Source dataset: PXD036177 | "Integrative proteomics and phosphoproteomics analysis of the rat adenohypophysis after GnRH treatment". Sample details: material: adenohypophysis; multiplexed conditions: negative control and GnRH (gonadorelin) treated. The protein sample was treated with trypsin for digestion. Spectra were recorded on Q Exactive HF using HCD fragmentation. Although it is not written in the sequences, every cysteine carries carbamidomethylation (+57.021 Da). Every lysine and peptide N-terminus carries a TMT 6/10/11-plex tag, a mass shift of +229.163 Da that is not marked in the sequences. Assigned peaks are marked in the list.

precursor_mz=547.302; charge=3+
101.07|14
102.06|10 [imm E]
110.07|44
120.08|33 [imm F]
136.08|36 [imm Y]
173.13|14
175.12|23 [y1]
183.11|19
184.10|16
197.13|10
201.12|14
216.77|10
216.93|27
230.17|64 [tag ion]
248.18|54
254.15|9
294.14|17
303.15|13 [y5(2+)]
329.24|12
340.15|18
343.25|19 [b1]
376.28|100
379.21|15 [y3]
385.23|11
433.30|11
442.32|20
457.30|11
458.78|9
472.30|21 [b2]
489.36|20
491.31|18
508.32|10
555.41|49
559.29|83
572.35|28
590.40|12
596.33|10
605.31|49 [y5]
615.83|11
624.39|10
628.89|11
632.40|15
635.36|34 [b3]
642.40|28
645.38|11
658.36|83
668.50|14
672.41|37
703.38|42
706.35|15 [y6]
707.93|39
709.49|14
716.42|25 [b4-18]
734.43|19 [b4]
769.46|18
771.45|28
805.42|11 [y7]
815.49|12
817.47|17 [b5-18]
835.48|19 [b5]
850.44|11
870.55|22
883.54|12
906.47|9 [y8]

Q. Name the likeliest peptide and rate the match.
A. IEYVTVTPEGFR 0.99